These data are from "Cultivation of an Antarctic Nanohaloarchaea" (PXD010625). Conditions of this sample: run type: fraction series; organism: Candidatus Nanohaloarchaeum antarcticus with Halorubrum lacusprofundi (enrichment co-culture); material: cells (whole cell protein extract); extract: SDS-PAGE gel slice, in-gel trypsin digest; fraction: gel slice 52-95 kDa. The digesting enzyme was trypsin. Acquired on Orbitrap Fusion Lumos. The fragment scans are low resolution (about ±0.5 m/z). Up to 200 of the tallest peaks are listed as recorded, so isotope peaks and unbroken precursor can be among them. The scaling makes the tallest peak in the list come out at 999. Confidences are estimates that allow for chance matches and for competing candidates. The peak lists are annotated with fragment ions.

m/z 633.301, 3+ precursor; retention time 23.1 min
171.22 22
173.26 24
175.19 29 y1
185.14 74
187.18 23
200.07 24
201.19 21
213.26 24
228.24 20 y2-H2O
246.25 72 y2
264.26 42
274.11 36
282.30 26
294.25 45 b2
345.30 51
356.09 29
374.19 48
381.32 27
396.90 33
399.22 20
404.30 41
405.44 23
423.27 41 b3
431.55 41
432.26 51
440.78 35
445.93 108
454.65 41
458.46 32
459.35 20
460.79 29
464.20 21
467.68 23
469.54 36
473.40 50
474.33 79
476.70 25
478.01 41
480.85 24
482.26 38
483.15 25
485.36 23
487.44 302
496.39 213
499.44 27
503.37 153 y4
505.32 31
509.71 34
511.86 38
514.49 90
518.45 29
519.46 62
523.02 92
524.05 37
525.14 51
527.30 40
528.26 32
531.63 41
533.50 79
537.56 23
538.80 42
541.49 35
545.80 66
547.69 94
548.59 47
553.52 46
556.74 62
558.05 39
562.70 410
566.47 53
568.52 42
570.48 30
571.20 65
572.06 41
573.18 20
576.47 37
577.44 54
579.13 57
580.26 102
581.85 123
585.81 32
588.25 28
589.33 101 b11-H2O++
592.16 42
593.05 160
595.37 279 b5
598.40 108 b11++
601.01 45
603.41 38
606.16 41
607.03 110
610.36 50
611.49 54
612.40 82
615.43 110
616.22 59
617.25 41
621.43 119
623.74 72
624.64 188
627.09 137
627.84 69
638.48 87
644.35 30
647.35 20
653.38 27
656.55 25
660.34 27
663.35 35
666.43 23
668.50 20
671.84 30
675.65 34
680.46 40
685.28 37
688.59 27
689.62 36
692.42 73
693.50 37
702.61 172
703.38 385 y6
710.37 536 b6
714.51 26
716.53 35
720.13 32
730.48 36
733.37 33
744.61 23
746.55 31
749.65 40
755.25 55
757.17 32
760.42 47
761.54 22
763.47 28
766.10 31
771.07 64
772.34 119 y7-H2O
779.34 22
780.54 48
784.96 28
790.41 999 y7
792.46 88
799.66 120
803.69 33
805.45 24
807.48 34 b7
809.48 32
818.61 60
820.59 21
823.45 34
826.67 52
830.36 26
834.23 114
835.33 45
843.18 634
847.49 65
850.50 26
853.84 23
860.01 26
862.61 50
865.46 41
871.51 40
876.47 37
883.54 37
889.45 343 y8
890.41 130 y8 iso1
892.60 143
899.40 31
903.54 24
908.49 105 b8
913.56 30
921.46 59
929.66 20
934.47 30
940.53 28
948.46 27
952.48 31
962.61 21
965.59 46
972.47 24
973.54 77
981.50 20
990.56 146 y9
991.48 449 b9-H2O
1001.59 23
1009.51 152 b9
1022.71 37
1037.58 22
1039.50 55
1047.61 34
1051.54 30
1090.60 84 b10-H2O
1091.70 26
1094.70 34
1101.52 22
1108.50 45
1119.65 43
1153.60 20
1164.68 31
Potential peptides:
1. (cam)-VHETADPTTVSAEEQAR [35%]
2. VH(cam)ETADPTTVSAEEQAR [35%]
Precursor neutral mass: 1896.881 Da